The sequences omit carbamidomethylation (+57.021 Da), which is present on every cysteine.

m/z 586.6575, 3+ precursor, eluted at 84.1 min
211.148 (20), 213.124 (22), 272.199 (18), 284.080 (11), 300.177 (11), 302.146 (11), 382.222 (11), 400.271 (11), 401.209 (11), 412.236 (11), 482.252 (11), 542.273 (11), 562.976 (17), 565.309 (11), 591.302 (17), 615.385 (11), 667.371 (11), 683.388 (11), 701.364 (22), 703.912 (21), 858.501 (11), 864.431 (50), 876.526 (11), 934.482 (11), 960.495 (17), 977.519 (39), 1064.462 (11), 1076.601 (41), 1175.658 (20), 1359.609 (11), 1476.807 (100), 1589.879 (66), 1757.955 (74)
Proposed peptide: APIAETVVLYDGEKPR
Estimated confidence: highly likely, 90%
PTMs: none
Formula: C79H128N20O25
Monoisotopic mass: 1756.9359 Da
Mass error: +8.4 ppm
Intensity explained: 52%
Bonds covered: 8 of 15
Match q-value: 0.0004
Neutral mass: 1756.951 Da
Peaks accounted for: prec at 1757.955 | y14 at 1589.879 | y7 at 864.431 | y9 at 1076.601 | y8 at 977.519 | y6 at 701.364 | y10 at 1175.658 | y15(3+) at 562.976 | y8-NH3 at 960.495 | y3 at 400.271 | int AETV at 401.209 | b6-H2O at 565.309 | b9-H2O at 876.526

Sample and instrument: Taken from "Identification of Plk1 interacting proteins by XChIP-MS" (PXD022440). The sample was taken from Xenopus laevis. Sample details: material: chromatin immunoprecipitate from sperm nuclei replicated in egg extract; extract: formaldehyde cross-linked chromatin immunoprecipitation, in-gel tryptic digest. Enzyme: trypsin. Acquired on TripleTOF 4600.